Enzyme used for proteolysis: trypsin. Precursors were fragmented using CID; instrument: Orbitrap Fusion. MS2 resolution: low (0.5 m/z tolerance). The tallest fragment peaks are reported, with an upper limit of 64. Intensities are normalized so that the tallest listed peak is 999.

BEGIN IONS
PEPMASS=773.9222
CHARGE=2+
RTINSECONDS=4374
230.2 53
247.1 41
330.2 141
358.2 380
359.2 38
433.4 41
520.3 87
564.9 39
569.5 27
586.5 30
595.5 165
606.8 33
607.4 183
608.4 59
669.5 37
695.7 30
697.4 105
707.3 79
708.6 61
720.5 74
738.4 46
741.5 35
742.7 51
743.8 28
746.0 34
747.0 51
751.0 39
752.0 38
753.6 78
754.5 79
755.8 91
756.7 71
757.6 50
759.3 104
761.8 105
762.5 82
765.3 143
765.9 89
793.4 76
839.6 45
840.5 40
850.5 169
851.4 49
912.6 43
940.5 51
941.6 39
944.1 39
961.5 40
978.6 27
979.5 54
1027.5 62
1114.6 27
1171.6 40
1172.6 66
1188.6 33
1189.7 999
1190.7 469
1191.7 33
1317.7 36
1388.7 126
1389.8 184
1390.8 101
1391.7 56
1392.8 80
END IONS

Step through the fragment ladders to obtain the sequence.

The precursor's neutral mass is 1545.830 Da, given m/z 773.9222 and charge 2+.

Series: y; read from: C-terminus; start: water plus a proton (19.018):
y2 433.4: +414.4 = a gap that fits G + K(+229.16) (order open)
y3 520.3: +86.9 = S
y4 607.4: +87.1 = S
y5 793.4: +186.0 = W
y6 850.5: +57.1 = G
y7 978.6: +128.1 = Q
y9 1189.7: +211.1 = a gap that fits N + P (order open)
MH+ minus the last y ion: 357.1 = Q with the terminal +229.16

b series | from N-terminus | start H+ (1.007):
b1 358.2: +357.2 = Q with the terminal +229.16
b? 697.4: +339.2 = an unresolved gap
b? 754.5: +57.1 = G
b? 940.5: +186.0 = W
b? 1027.5: +87.0 = S
b? 1114.6: +87.1 = S
Going from the last b ion to the whole peptide (MH+ minus water): 414.2 = a gap that fits G + K(+229.16) (order open)

So far the sequence reads (+229.16)-Q<gap 211.1>QGWSS<gap 414.4>, with masses in place of the unread parts.

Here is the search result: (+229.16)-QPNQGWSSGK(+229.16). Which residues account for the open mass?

PN accounts for the 211.1 gap (calc. 211.096).
GK(+229.16) accounts for the 414.4 gap (calc. 414.279).
Whole peptide: calculated 1545.831 Da, measured 1545.830.

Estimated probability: 99%
Annotation:
| m/z | ion |
|---|---|
| 433.4 | y2 |
| 520.3 | y3 |
| 607.4 | y4 |
| 793.4 | y5 |
| 850.5 | y6 |
| 978.6 | y7 |
| 1189.7 | y9 |
| 595.5 | y9(2+) |
| 358.2 | b1 |
| 697.4 | b4 |
| 754.5 | b5 |
| 940.5 | b6 |
| 1027.5 | b7 |
| 1114.6 | b8 |
| 961.5 | y7-17 |
| 1172.6 | y9-17 |
| 330.2 | a1 |
| 669.5 | a4 |
| 912.6 | a6 |
| 359.2 | b1 isotope |
| 608.4 | y4 isotope |
| 851.4 | y6 isotope |
| 941.6 | b6 isotope |
| 1190.7 | y9 isotope |